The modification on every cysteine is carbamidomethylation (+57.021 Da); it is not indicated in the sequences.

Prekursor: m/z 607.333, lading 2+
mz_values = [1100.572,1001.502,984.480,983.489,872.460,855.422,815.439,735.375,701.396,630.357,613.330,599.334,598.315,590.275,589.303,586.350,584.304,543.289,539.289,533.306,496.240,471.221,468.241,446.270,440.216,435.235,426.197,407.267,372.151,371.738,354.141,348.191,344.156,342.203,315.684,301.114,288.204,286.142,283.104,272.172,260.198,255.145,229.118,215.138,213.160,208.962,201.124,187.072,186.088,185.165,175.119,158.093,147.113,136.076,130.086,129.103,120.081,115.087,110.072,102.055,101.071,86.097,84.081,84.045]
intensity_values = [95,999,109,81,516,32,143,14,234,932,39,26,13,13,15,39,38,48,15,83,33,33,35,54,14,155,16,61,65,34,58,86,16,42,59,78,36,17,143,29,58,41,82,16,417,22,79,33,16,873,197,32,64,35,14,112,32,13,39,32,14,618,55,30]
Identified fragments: y1+ +R = 175.119 | y2+ +L = 288.204 | y4+ +GT = 446.270 | y5+ +S = 533.306 | y6+ +P = 630.357 | y6++ = 315.684 | y7+ +A = 701.396 | y8+ +N = 815.439 | y9+ +G = 872.460 | y10+ +E = 1001.502 | y11+ +V = 1100.572 | b2+ +IV = 213.160 | b3+ +E = 342.203 | b6+ +GNA = 584.304 | y1-NH3+ = 158.093 | y6-NH3+ = 613.330 | y10-H2O+ = 983.489 | y10-NH3+ = 984.480 | b5-NH3+ = 496.240 | a2+ = 185.165 | int. NA = 186.088 | int. EG = 187.072 | int. VE-CO = 201.124 | int. TL = 215.138 | int. VE = 229.118 | int. EGN-H2O = 283.104 | int. VEG = 286.142 | int. EGN = 301.114 | int. EGNA = 372.151 | Imm-E-H2O = 84.045 | Imm-L/I = 86.097 | Imm-E = 102.055
Leading candidate: IVEGNAPSGTLR
Est. probability: 99%
Molecular formula: C51H88N16O18 | Calculated mass: 1212.6463 Da | Backbone bonds with an ion: 10 of 11 | Order taken from the database: G9-T10

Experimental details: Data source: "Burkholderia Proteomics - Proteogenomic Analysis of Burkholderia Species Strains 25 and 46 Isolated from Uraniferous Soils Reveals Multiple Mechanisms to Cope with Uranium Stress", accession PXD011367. The biological material was derived from Burkholderia sp. H5.7(2011). The sample: strain: SRS-46; genome: SAMN08567954; material: cells; treatment: untreated (no uranium); dose: 0 µM uranium; time: 1 day; medium: 4 M medium with 0.04% yeast extract. Protease: trypsin. Measurements were performed with Q Exactive as the instrument.